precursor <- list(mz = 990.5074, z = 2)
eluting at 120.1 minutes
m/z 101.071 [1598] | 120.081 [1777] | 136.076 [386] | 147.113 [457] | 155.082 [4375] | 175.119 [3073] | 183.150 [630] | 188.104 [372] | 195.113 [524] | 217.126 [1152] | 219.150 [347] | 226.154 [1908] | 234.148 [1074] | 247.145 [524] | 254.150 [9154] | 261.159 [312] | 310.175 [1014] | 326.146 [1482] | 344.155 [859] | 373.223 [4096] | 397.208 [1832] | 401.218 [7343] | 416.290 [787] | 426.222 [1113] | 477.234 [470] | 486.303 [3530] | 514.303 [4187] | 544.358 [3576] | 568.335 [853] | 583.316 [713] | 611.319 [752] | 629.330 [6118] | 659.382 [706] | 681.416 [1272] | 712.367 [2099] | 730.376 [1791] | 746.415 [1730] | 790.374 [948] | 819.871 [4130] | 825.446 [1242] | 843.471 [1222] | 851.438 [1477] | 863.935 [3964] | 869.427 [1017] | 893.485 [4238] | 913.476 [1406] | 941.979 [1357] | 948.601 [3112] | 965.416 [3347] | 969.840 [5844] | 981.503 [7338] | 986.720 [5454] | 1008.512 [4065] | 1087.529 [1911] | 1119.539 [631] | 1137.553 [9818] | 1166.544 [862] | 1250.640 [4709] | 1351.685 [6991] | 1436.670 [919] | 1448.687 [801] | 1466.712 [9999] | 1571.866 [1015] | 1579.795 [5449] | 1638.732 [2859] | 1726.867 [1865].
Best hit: PGVFLDTIEDFSDQLKR (secure, 99%)
Modified residues: none
Molecular formula: C89H138N22O29
Mass error: +0.1 ppm
Backbone bonds with an ion: 14 of 16
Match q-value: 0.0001
Measured neutral mass: 1979.000 Da
Assigned peaks:
| m/z | ion |
|---|---|
| 175.119 | y1+ +R |
| 544.358 | y4+ +QLK |
| 659.382 | y5+ +D |
| 746.415 | y6+ +S |
| 893.485 | y7+ +F |
| 1008.512 | y8+ +D |
| 1137.553 | y9+ +E |
| 1250.640 | y10+ +I |
| 1351.685 | y11+ +T |
| 1466.712 | y12+ +D |
| 1579.795 | y13+ +L |
| 1726.867 | y14+ +F |
| 863.935 | y14++ |
| 913.476 | y15++ +V |
| 941.979 | y16++ +G |
| 155.082 | b2+ +PG |
| 254.150 | b3+ +V |
| 401.218 | b4+ +F |
| 514.303 | b5+ +L |
| 629.330 | b6+ +D |
| 730.376 | b7+ +T |
| 1087.529 | b10+ +IED |
| 1436.670 | b13+ +FSD |
| 1119.539 | y9-H2O+ |
| 611.319 | b6-H2O+ |
| 712.367 | b7-H2O+ |
| 825.446 | b8-H2O+ |
| 226.154 | a3+ |
| 373.223 | a4+ |
| 981.503 | parent-H2O++ |
| 219.150 | int VF-CO |
| 247.145 | int VF |
| 261.159 | int FL |
| 477.234 | int FLDT |
| 101.071 | Q immonium |
| 120.081 | F immonium |

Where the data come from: Protease for the digest: trypsin. MS instrument: LTQ Orbitrap Elite.